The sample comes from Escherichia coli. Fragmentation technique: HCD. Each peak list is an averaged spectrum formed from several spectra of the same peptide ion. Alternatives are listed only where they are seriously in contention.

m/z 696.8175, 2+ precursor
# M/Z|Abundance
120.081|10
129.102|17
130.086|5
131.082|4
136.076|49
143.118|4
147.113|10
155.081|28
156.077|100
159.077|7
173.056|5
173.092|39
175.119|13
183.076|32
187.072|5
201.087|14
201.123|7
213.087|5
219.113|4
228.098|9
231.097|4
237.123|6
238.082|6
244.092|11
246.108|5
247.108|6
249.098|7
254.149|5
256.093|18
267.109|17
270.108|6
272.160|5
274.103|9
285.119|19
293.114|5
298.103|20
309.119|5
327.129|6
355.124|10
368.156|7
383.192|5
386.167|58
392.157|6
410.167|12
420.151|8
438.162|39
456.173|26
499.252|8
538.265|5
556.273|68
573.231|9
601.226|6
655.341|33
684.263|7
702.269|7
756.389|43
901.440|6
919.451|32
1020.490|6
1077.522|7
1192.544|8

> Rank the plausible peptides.
EADGTYTVGITEH (almost certain, 99%)

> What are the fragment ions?
ion	m/z
int GT-CO	131.082
Imm-Y	136.076
y1	156.077
int GT	159.077
int DG	173.056
a2	173.092
b2-H2O	183.076
int AD	187.072
b2	201.087
int TV	201.123
int TE-H2O	213.087
int TE	231.097
int ADG	244.092
int GIT-H2O	254.149
int DGT-H2O	256.093
y2-H2O	267.109
int GIT	272.160
int DGT	274.103
y2	285.119
b3-H2O	298.103
b4-H2O	355.124
y3-H2O	368.156
y3	386.167
b5-H2O	456.173
y4	499.252
y5-H2O	538.265
y5	556.273
y6	655.341
y7	756.389
y8-H2O	901.440
y8	919.451
y10	1077.522
y11	1192.544

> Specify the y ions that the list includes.
y1, y2, y3, y4, y5, y6, y7, y8, y10 and y11.

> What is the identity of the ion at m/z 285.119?
m/z 285.119 is y2: the last 2 residues (EH), charge 1+.